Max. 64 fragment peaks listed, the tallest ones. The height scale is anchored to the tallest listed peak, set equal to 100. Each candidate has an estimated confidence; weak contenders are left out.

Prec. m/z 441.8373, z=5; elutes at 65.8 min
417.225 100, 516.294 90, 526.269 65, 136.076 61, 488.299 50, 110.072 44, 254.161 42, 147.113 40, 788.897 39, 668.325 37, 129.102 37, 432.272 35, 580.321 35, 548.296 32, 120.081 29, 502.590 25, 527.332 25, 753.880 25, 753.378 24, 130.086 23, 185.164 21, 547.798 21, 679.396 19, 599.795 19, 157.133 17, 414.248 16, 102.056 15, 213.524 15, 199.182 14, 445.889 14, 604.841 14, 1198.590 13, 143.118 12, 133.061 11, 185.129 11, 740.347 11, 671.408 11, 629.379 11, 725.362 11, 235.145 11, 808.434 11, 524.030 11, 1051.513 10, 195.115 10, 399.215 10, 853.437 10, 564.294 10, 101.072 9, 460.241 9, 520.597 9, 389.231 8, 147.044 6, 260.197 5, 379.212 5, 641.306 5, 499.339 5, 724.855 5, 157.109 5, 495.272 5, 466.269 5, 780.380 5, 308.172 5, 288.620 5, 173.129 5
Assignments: 147.113 y(1), 466.269 y(3), 580.321 y(4), 679.396 y(5), 808.434 y(6), 1051.513 y(8), 526.269 y(8)^2+, 1198.590 y(9), 599.795 y(9)^2+, 668.325 y(10)^2+, 445.889 y(10)^3+, 724.855 y(11)^2+, 753.378 y(12)^2+, 502.590 y(12)^3+, 788.897 y(13)^2+, 254.161 b(2), 417.225 b(3), 516.294 b(4), 629.379 b(5), 129.102 y(1)-H2O, 130.086 y(1)-NH3, 460.241 y(7)-NH3^2+, 780.380 y(13)-NH3^2+, 399.215 b(3)-H2O, 389.231 a(3), 488.299 a(4), 157.133 internal-IA-CO, 185.129 internal-IA, 308.172 internal-GLH, 379.212 internal-AGLH, 101.072 imm Q, 102.056 imm E, 110.072 imm H, 120.081 imm F, 136.076 imm Y, 753.880 y(12)^2+ isotope
Best match: RPYVIAGLHFDQEVNRYK, near certain, 99%
PTMs: none
Elemental formula: C101H153N29O27
Calculated mass: 2204.1491 Da
Error: +0.5 ppm
Share of listed intensity explained: 73%
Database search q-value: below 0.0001
Precursor neutral mass: 2204.150 Da
Residues the ladder does not order: R1-P2, D11-Q12, R16-Y17

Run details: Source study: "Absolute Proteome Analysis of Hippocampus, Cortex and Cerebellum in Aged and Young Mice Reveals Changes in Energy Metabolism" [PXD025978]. The specimen is from Mus musculus. Sample details: strain: C57BL/10J; extract: SDS lysate, MED FASP LysC and trypsin digest. The peptides result from digestion with trypsin. Mass spectrometer Q Exactive HF, fragmentation HCD.